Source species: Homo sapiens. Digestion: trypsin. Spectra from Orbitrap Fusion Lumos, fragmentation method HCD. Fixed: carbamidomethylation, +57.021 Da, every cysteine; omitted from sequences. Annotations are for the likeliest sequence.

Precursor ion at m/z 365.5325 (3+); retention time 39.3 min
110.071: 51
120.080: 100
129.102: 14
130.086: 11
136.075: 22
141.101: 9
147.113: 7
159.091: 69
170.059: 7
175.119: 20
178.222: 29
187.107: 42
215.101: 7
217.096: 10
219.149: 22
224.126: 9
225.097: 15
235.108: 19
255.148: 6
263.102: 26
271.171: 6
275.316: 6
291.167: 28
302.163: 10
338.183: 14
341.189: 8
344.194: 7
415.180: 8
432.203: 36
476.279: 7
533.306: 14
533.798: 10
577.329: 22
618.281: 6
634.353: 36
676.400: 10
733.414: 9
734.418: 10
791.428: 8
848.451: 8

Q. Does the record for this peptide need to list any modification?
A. Yes (a diglycine remnant of ubiquitin on K6).

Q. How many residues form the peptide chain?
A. 9 residues.

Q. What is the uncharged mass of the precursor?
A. 1093.576 Da, i.e. (m/z − 1.00728) × 3.

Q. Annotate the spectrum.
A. {"F immonium": 120.080, "y_1-H2O": 129.102, "y_1-NH3": 130.086, "y_1": 147.113, "a_2": 219.149, "y_3": 291.167, "y_4": 533.306, "y_5": 634.353, "y_6": 733.414, "y_7": 848.451}

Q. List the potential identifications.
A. VFDVTK(+114.04)GSK
Posterior probability: 99%

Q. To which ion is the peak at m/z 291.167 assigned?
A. The ion y_3 gives the peak at m/z 291.167; it corresponds to the last 3 residues (GSK), charge 1+.

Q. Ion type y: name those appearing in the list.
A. y1, y3, y4, y5, y6 and y7.

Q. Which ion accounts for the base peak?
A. At m/z 120.080 the ion is F immonium, which denotes the immonium ion of phenylalanine.